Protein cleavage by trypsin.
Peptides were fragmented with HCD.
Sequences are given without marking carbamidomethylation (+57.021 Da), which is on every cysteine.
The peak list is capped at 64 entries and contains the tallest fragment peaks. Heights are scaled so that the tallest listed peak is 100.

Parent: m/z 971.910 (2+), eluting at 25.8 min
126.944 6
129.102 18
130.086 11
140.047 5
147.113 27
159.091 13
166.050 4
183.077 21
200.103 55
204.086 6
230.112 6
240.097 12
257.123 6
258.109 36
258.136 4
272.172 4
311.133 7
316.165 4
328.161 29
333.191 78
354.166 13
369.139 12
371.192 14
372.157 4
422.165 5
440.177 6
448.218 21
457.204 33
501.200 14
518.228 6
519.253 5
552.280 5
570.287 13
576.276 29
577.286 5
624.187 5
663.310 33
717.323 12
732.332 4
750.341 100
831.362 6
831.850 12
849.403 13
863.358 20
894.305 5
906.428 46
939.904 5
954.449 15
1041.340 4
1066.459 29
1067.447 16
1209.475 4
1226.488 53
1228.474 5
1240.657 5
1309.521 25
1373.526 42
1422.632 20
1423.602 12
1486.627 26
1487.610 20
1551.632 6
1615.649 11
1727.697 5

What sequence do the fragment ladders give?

The neutral mass of the precursor (m/z 971.910, 2+) is 1941.805 Da.

The y series is read from the C-terminus and starts from water plus a proton (19.018):
y1 147.113: +128.095 = K
y2 333.191: +186.078 = W
y3 448.218: +115.027 = D
y4 519.253: +71.035 = A
y5 576.276: +57.023 = G
y6 663.310: +87.034 = S
y7 750.341: +87.031 = S
y8 849.403: +99.062 = V
y9 906.428: +57.025 = G
y10 1066.459: +160.031 = C(+57.02)
y11 1226.488: +160.029 = C(+57.02)
y12 1373.526: +147.038 = M(+15.99)
y14 1615.649: +242.123 = tentatively E + L/I, or K + N, order unknown
The gap from the last y ion to the whole peptide (MH+) is 327.16, which corresponds to an unread stretch

b ions read from the N-terminal end; the starting point is a proton (1.007):
b2 200.103: +199.096 = tentatively A + Q, order unknown
b3 328.161: +128.058 = Q
b4 457.204: +129.043 = E
b5 570.287: +113.083 = L/I
b6 717.323: +147.036 = M(+15.99)

Combined: (199.096 Da)QELM(ox)CCGVSSGADWK. These steps give only the mass of each gap. Mass does not tell L from I, so L stands for either.

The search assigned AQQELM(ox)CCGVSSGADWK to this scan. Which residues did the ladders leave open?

AQ accounts for the 199.096 gap (calc. 199.096).
Calculated mass 1941.802 Da; observed 1941.805 Da.

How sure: very strong, 99%
Fragment ions: 129.102: y1-H2O; 130.086: y1-NH3; 147.113: y1; 159.091: Imm-W; 183.077: b2-NH3; 200.103: b2; 230.112: internal-QE-CO; 240.097: internal-QE-H2O; 257.123: internal-QQ; 258.109: internal-QE; 311.133: b3-NH3; 316.165: y2-NH3; 328.161: b3; 333.191: y2; 371.192: internal-QEL; 440.177: b4-NH3; 448.218: y3; 457.204: b4; 518.228: internal-QELM(ox); 519.253: y4; 552.280: b5-H2O; 570.287: b5; 576.276: y5; 663.310: y6; 717.323: b6; 732.332: y7-H2O; 750.341: y7; 849.403: y8; 863.358: y15-H2O^2+; 906.428: y9; 939.904: precursor-CH4SO^2+; 1066.459: y10; 1209.475: y11-NH3; 1226.488: y11; 1309.521: y12-CH4SO; 1373.526: y12; 1615.649: y14